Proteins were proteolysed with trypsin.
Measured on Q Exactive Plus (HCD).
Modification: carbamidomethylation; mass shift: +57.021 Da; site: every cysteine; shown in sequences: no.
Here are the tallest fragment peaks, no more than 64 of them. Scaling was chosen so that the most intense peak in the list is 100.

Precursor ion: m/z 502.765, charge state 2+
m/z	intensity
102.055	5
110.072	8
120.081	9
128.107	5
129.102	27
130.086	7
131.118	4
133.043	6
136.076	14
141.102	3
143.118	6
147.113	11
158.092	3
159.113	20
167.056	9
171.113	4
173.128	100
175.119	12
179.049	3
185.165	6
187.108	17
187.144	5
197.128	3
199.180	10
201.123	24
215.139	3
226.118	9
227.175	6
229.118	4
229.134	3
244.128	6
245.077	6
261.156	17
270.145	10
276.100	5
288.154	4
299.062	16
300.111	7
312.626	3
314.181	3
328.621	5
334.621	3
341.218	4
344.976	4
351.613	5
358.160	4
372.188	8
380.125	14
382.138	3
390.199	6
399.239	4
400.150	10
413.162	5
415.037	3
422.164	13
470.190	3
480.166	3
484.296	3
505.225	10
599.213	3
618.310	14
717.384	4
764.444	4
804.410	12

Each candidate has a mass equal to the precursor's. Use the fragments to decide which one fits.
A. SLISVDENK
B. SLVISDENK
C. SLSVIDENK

Choose C, SLSVIDENK.

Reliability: confident
Peak assignments:
m/z 173.128: a2+
m/z 129.102: y1-H2O+
m/z 201.123: b2+
m/z 159.113: int(SV-CO)
m/z 187.108: int(SV)
m/z 261.156: y2+
m/z 618.310: y5+
m/z 804.410: y7+
m/z 147.113: y1+
m/z 270.145: b3-H2O+
m/z 505.225: y4+
m/z 372.188: y3-H2O+
m/z 130.086: y1-NH3+
m/z 244.128: y2-NH3+
m/z 390.199: y3+
m/z 245.077: int(DE)
m/z 102.055: imm. E
m/z 229.118: int(ID)
m/z 717.384: y6+
m/z 358.160: int(IDE)
m/z 288.154: b3+